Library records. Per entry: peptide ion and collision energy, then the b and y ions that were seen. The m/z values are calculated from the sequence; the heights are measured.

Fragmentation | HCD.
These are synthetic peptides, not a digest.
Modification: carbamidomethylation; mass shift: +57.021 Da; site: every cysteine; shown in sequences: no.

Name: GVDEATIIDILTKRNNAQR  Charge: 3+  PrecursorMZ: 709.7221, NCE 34
157.097 / 35% [b2]
175.119 / 13% [y1]
272.124 / 35% [b3]
303.178 / 1% [y2]
374.215 / 1% [y3]
379.704 / 1% [y6^2]
401.167 / 7% [b4]
443.752 / 2% [y7^2]
472.204 / 3% [b5]
488.258 / 1% [y4]
494.276 / 3% [y8^2]
550.818 / 6% [y9^2]
573.251 / 3% [b6]
602.300 / 3% [y5]
607.360 / 62% [y10^2]
664.873 / 30% [y11^2]
686.336 / 1% [b7]
721.415 / 70% [y12^2]
758.402 / 1% [y6]
777.957 / 54% [y13^2]
828.481 / 100% [y14^2]
864.000 / 69% [y15^2]
886.497 / 1% [y7]
928.521 / 26% [y16^2]
977.024 / 9% [b18^2]
986.035 / 72% [y17^2]
987.544 / 1% [y8]
1328.739 / 1% [y11]

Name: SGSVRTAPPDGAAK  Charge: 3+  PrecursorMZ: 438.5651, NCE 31
145.061 / 16% [b2]
145.097 / 2% [y3^2]
147.113 / 18% [y1]
218.150 / 13% [y2]
232.093 / 3% [b3]
279.648 / 9% [y6^2]
289.187 / 5% [y3]
294.659 / 4% [b6^2]
328.174 / 55% [y7^2]
330.177 / 8% [b7^2]
346.208 / 27% [y4]
378.704 / 9% [b8^2]
461.235 / 39% [y5]
487.262 / 10% [b5]
492.267 / 3% [y10^2]
541.801 / 8% [y11^2]
558.288 / 100% [y6]
585.317 / 30% [y12^2]
588.310 / 18% [b6]
613.828 / 29% [y13^2]
655.341 / 31% [y7]
659.347 / 93% [b7]

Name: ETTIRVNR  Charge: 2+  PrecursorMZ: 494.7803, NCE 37
175.119 / 100% [y1]
231.098 / 7% [b2]
289.162 / 11% [y2]
329.211 / 7% [y5^2]
332.145 / 10% [b3]
379.735 / 7% [y6^2]
388.230 / 39% [y3]
430.259 / 45% [y7^2]
445.229 / 6% [b4]
601.330 / 11% [b5]
700.399 / 6% [b6]
814.442 / 21% [b7]

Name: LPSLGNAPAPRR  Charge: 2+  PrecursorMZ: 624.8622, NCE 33
175.119 / 31% [y1]
211.144 / 10% [b2]
298.176 / 17% [b3]
334.204 / 2% [y6^2]
391.225 / 1% [y7^2]
411.260 / 7% [b4]
419.736 / 3% [y8^2]
428.273 / 5% [y3]
468.282 / 2% [b5]
476.278 / 10% [y9^2]
519.794 / 22% [y10^2]
537.806 / 2% [b11^2]
568.320 / 100% [y11^2]
582.325 / 6% [b6]
596.363 / 22% [y5]
653.362 / 7% [b7]
667.400 / 7% [y6]
781.443 / 3% [y7]
821.452 / 16% [b9]
838.464 / 15% [y8]
951.548 / 6% [y9]
1038.580 / 12% [y10]
1074.605 / 13% [b11]
1135.633 / 3% [y11]

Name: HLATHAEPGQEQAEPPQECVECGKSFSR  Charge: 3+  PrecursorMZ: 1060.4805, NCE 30
251.150 / 10% [b2]
496.251 / 6% [y4]
521.757 / 5% [b10^2]
586.278 / 9% [b11^2]
631.331 / 4% [b6]
650.307 / 14% [b12^2]
685.826 / 9% [b13^2]
750.347 / 9% [b14^2]
760.374 / 30% [b7]
792.351 / 4% [y13^2]
840.877 / 100% [y14^2]
970.441 / 4% [y8]
1042.506 / 4% [b10]
1358.583 / 5% [y11]
1499.687 / 16% [b14]
1583.694 / 5% [y13]
1680.747 / 9% [y14]

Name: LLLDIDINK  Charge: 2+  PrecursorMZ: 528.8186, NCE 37
147.113 / 14% [y1]
227.175 / 93% [b2]
261.156 / 100% [y2]
340.259 / 3% [b3]
374.240 / 47% [y3]
455.286 / 7% [b4]
489.267 / 42% [y4]
602.351 / 50% [y5]
683.397 / 2% [b6]
717.378 / 60% [y6]
830.462 / 82% [y7]
943.546 / 14% [y8]